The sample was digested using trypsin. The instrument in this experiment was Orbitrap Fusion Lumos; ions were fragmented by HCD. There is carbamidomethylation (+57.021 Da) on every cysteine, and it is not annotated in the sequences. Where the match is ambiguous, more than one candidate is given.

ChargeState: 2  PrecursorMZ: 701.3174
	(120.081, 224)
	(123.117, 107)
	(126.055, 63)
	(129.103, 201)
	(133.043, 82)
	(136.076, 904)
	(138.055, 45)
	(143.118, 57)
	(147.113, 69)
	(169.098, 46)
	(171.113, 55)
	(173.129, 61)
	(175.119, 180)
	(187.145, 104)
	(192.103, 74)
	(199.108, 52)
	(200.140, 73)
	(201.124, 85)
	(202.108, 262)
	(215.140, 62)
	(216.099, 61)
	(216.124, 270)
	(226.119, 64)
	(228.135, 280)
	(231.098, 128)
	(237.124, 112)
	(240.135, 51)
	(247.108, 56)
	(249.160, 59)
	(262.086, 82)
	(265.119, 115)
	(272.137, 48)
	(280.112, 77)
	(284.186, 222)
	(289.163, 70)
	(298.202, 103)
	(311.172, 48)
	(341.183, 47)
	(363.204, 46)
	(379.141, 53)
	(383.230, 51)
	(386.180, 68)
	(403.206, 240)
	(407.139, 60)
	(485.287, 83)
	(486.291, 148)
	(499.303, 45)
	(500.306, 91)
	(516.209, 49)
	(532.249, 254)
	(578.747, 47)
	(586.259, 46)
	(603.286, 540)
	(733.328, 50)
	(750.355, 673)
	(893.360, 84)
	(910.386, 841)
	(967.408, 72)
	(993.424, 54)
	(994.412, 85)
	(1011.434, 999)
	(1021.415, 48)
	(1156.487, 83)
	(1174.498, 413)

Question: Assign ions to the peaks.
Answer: {"y1 +R": 175.12, "y2 +N": 289.16, "y3 +N": 403.21, "y4 +E": 532.25, "y5 +A": 603.29, "y6 +F": 750.36, "y7 +C": 910.39, "y8 +T": 1011.43, "y9 +Y": 1174.50, "b3 +GGI": 228.14, "y2-NH3": 272.14, "y3-NH3": 386.18, "y5-NH3": 586.26, "y6-NH3": 733.33, "y7-NH3": 893.36, "y8-H2O": 993.42, "y8-NH3": 994.41, "y9-H2O": 1156.49, "y9-H2O++": 578.75, "a3": 200.14, "internal-GI-CO": 143.12, "internal-GI": 171.11, "internal-YT-CO": 237.12, "internal-YT-H2O": 247.11, "internal-TC": 262.09, "internal-YT": 265.12, "imm(F)": 120.08, "imm(C(cam))": 133.04, "imm(Y)": 136.08}

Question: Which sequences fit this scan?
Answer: {"GGIYTCFAENNR": "99%"}

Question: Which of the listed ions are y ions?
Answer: y1, y2, y3, y4, y5, y6, y7, y8 and y9.

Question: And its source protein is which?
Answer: Contactin-1 (CNTN1, Q12860, Homo sapiens), residues 479 to 490 (shared; other genes: 1).

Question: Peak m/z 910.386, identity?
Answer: The peak at m/z 910.386 belongs to y7, i.e. the last 7 residues (CFAENNR), charge 1+.

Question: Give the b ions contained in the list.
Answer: b3.